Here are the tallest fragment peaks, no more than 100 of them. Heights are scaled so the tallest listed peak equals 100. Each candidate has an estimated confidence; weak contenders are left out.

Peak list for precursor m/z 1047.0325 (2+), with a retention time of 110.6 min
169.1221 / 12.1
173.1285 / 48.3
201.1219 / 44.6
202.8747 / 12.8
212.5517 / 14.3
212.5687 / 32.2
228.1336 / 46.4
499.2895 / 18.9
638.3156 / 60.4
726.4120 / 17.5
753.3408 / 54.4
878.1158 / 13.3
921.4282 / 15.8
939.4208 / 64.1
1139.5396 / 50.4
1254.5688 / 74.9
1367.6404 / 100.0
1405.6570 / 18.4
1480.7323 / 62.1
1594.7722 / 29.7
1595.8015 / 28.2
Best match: SLLNANLLDSLWDTFQN[Deamidated]K (low, 60%); else SLLNANLLDSLWDTFQ[Deamidated]NK (very low, 35%)
Precursor neutral mass: 2092.050 Da
Fragment annotation, taking the likeliest candidate: 1367.6404 = y11; 1254.5688 = y10; 939.4208 = y7; 1480.7323 = y12; 638.3156 = y5; 753.3408 = y6; 1139.5396 = y9; 173.1285 = a2; 228.1336 = int LN; 201.1219 = b2; 1594.7722 = y13; 499.2895 = b5; 726.4120 = b7

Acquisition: Origin (species): Homo sapiens. The technique used to fragment the peptides was HCD.